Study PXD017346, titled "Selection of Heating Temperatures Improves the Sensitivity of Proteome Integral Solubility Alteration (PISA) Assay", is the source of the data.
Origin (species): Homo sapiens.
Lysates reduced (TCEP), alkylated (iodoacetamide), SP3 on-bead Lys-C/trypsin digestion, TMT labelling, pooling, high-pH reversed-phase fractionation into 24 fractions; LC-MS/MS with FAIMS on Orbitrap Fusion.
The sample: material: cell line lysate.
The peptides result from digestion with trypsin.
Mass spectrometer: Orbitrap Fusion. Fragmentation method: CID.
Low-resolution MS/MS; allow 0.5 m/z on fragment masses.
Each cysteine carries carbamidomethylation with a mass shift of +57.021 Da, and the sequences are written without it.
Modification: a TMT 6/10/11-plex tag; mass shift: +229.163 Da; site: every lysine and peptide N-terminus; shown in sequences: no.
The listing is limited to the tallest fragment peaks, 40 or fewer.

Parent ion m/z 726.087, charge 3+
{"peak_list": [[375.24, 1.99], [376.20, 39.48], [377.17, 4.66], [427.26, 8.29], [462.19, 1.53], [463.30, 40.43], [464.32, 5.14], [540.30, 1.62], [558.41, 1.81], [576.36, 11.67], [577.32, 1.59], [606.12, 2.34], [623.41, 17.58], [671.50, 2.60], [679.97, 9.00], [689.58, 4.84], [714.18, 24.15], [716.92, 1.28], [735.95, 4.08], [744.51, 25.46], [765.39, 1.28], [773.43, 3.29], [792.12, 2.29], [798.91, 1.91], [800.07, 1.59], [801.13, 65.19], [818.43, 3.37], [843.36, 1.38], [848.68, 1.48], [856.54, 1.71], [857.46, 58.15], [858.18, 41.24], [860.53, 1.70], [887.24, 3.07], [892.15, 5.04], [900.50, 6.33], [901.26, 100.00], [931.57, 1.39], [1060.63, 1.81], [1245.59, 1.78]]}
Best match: ITSELSEANALELLSK, 99%
Modifications: only the fixed ones | Matched intensity: 80% | Bond coverage: 8 of 15 | Species: Homo sapiens | Stretches of unproven order: I1-L5, S6-A8, N9-A10
Fragment ions:
- 376.20: y1+
- 377.17: y1+ isotope
- 427.26: b2-NH3+
- 463.30: y2+
- 464.32: y2+ isotope
- 576.36: y3+
- 577.32: y3+ isotope
- 623.41: b10++
- 679.97: b11++
- 689.58: y4+
- 744.51: b12++
- 773.43: b5+
- 792.12: b13-H2O++
- 801.13: b13++
- 818.43: y5+
- 857.46: b14++
- 892.15: b15-H2O++
- 901.26: b15++
- 931.57: y6+
- 1060.63: b8+
- 1245.59: b10+